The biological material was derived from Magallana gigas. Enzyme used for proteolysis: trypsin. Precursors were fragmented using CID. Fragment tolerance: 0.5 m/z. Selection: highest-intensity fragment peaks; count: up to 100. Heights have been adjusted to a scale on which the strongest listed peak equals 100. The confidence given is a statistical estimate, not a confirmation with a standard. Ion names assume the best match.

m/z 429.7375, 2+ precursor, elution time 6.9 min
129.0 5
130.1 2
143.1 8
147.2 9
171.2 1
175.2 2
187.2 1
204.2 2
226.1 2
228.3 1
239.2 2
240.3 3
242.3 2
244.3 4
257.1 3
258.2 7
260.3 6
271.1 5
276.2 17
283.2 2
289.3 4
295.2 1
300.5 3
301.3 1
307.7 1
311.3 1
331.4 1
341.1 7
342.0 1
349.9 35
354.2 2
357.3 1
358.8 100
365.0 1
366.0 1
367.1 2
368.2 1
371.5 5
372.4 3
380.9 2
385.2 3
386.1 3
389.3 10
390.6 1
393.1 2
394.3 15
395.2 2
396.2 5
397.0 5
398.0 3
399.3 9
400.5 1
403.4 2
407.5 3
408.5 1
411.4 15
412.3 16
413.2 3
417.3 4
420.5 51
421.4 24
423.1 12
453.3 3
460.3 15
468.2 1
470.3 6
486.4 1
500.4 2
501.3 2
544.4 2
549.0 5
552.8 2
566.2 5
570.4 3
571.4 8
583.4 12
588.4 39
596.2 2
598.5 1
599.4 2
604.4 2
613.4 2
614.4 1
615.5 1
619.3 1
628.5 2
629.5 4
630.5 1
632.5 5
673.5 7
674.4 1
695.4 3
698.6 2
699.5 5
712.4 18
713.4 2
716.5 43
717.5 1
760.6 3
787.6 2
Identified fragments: y1 = 147.2; y2 = 276.2; y3 = 389.3; y4 = 460.3; y5 = 588.4; y6 = 716.5; y6++ = 358.8; y7++ = 394.3; b2 = 143.1; b3 = 271.1; b4 = 399.3; b5 = 470.3; b6 = 583.4; b7 = 712.4; y2-H2O = 258.2; y5-H2O = 570.4; y5-NH3 = 571.4; y6-NH3 = 699.5; y6-H2O++ = 349.9; b5-NH3 = 453.3; b7-NH3 = 695.4; prec-H2O++ = 420.5; b4 isotope = 400.5; b7 isotope = 713.4; y6 isotope = 717.5
Putative peptide: AAQQAIEK
Probability: 0.99
Chemical formula: C36H63N11O13 | Share of listed intensity explained: 64% | Bond coverage: 7 of 7 | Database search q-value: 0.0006 | Observed mass: 857.460 Da